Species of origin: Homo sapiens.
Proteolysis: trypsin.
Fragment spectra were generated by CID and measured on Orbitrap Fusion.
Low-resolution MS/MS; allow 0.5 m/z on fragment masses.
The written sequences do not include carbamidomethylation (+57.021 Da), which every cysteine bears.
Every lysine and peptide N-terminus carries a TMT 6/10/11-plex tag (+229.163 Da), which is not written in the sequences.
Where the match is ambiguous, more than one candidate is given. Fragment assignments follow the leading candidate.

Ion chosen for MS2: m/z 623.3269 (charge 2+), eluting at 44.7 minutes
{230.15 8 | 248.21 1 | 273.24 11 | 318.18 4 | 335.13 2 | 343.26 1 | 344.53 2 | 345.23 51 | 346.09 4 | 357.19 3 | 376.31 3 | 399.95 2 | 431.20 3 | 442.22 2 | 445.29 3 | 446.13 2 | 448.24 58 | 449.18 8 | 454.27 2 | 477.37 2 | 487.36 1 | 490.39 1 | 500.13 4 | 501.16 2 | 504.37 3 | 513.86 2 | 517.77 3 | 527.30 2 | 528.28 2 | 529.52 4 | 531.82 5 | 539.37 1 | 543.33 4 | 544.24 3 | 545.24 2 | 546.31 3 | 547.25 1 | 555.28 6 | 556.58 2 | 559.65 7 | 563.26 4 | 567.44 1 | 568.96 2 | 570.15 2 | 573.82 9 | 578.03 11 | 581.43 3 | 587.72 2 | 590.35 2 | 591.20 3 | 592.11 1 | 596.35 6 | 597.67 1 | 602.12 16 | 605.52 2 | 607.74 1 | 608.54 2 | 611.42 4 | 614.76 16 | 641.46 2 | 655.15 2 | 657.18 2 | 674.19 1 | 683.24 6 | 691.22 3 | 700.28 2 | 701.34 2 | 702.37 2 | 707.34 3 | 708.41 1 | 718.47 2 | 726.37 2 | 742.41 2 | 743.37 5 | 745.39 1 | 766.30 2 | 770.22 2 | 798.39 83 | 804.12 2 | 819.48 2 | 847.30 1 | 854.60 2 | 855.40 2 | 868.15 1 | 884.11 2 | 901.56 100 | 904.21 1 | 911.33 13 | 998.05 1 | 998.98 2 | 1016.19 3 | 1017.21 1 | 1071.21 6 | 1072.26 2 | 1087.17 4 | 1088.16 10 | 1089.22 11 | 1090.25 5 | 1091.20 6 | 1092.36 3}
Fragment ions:
901.56  y7
798.39  b5
448.24  y3
345.23  b1
911.33  b6
273.24  y4-H2O^2
449.18  y3 iso1
683.24  b4
555.28  b3
563.26  y4
318.18  y2-NH3
691.22  y5
431.20  y3-NH3
546.31  y4-NH3
442.22  b2
527.30  a3
Best hit: DPLQDICR (very high, 99%)
Mods: only the fixed ones | Elemental formula: C49[13C]4H89N14[15N]O17S | Theoretical neutral mass: 1244.6386 Da | Explained intensity: 57% | Bond coverage: 6 of 7 | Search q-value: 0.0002 | Protein: Glucose 1,6-bisphosphate synthase (PGM2L1, Q6PCE3) | Taxon: Homo sapiens